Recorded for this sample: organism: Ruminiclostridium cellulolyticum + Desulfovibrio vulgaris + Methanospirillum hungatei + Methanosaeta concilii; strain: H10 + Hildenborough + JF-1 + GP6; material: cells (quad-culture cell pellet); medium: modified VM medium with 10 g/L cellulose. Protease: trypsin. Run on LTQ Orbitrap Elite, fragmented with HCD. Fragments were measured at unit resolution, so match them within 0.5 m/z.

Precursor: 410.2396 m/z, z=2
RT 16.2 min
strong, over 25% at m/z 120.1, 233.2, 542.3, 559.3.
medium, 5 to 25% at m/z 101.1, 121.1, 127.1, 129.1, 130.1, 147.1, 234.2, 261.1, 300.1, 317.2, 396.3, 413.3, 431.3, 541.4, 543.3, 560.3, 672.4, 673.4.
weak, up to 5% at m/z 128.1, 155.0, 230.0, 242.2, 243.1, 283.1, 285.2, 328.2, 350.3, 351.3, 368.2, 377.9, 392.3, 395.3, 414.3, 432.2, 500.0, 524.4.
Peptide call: FLQNGIK (prob. 99%)
Mods: none
Monoisotopic mass: 818.4650 Da
Error: -0.5 ppm
Bond coverage: 6 of 6
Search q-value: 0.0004
From protein: Extracellular solute-binding protein family 1 (Ccel_0145, B8I4H9)
Protein's organism: Ruminiclostridium cellulolyticum
Peak assignments:
129.1 y1-H2O
147.1 y1
233.2 a2
242.2 y2-H2O
261.1 b2
300.1 y3-NH3
317.2 y3
413.3 y4-H2O
431.3 y4
432.2 y4 iso1
541.4 y5-H2O
542.3 b5-H2O or y5-NH3
559.3 y5
560.3 b5
672.4 y6